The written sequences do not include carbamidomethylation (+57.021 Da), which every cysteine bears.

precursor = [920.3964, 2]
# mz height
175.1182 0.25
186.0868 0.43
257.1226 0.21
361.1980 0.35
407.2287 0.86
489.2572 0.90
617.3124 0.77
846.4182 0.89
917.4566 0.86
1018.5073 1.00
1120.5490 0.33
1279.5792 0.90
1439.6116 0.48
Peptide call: ANAGSCCTTATQQGAWR [0.99]
Mods: only the fixed ones
Chemical formula: C72H114N26O27S2
Precursor error: -0.3 ppm
Matched intensity: 86%
Cleavages seen: 11 of 16
Neutral mass: 1838.778 Da
Order not shown by the fragments: A1-N2, G4-S5, C7-T8, T11-Q12, G14-A15
Peak annotations:
ion	m/z
y1	175.1182
b2	186.0868
b3	257.1226
y2	361.1980
y4	489.2572
y5	617.3124
y7	846.4182
y8	917.4566
y9	1018.5073
y11	1279.5792
y12	1439.6116

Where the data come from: The sample comes from Phaeocystis antarctica. Protease used: trypsin. The instrument was Q Exactive.